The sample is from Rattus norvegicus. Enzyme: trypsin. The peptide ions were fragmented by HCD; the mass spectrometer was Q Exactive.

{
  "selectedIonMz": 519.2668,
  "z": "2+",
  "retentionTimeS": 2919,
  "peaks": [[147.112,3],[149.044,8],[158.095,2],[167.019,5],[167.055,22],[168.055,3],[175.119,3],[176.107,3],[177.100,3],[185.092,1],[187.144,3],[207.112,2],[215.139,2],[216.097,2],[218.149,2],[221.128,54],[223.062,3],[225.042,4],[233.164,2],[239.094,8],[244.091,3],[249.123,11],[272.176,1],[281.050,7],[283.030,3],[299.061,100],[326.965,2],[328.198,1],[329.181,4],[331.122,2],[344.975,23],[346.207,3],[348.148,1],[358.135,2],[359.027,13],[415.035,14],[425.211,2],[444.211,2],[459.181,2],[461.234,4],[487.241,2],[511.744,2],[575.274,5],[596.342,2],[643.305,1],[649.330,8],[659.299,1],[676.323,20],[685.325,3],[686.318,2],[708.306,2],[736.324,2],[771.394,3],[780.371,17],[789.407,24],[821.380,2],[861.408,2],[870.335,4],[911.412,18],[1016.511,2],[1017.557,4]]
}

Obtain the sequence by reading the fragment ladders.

Since the precursor at m/z 519.2668 has charge 2+, its neutral mass is 1036.519 Da.

Here is the y series, read from the C-terminus and starting from water plus a proton (19.018):
y1 147.112: +128.094 = K
y2 218.149: +71.037 = A
y3 346.207: +128.058 = Q
y4 461.234: +115.027 = D
y5 575.274: +114.040 = N
y6 676.323: +101.049 = T
y7 789.407: +113.084 = L/I
End of the y ladder to MH+: 248.12 = possibly F + T

That gives (248.12 Da)LTNDQAK; these steps do not settle the rest. Any L could be I.

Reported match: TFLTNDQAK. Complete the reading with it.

248.12 = TF (calculated 248.116)
Its calculated mass is 1036.519 Da, and the precursor gives 1036.519.

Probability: 0.99
Fragment assignments:
147.11 y1
218.15 y2
221.13 a2
249.12 b2
328.20 y3-H2O
329.18 y3-NH3
331.12 int. TND
346.21 y3
358.14 int. NDQ
444.21 y4-NH3
459.18 int. TNDQ
461.23 y4
575.27 y5
659.30 y6-NH3
676.32 y6
771.39 y7-H2O
789.41 y7